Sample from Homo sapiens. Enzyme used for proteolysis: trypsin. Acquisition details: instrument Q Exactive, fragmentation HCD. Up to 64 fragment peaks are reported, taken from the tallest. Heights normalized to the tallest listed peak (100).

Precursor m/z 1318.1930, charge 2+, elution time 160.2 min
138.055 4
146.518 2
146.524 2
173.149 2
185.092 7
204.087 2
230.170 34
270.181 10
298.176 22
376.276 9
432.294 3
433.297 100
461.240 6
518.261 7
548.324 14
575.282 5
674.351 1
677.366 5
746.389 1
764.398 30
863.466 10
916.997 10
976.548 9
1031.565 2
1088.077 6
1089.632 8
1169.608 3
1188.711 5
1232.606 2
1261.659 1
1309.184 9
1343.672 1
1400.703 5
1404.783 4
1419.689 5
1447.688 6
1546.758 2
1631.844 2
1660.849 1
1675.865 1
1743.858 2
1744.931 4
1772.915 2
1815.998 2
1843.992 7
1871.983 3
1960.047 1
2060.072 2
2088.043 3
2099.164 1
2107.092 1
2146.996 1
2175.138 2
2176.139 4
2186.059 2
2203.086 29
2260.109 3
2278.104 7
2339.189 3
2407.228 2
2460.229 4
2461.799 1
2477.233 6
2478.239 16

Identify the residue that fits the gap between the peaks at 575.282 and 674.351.
The residue matching the gap of 99.069 is valine (V), residue mass 99.068.

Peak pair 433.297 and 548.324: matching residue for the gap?
It works out to 115.027, which fits aspartate (D) (residue mass 115.027).

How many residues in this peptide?
Peptide length = 24 residues.

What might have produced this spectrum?
[+42.0106]-AAIYGGVEGGGTRSEVLLVSEDGK[+229.1629] (0.99)

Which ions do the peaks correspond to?
b2 = 185.092 | intact tag = 230.170 | a3 = 270.181 | b3 = 298.176 | y1 = 376.276 | y2 = 433.297 | b4 = 461.240 | b5 = 518.261 | y3 = 548.324 | b6 = 575.282 | b7 = 674.351 | y4 = 677.366 | y5-H2O = 746.389 | y5 = 764.398 | y6 = 863.466 | y16++ = 916.997 | y7 = 976.548 | y20++ = 1088.077 | y8 = 1089.632 | y21++ = 1169.608 | y9 = 1188.711 | y23++ = 1261.659 | precursor-H2O++ = 1309.184 | y11 = 1404.783 | a15 = 1419.689 | b15 = 1447.688 | b16 = 1546.758 | a18 = 1744.931 | b18 = 1772.915 | a19 = 1843.992 | b19 = 1871.983 | a21 = 2060.072 | b21 = 2088.043 | y20 = 2175.138 | y20 isotope = 2176.139 | b22-NH3 = 2186.059 | b22 = 2203.086 | b23 = 2260.109

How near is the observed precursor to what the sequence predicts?
Error in ppm: +0.4 (calculated m/z 1318.1925).

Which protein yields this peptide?
N-acetyl-D-glucosamine kinase (NAGK, Q9UJ70), residues 2 to 25.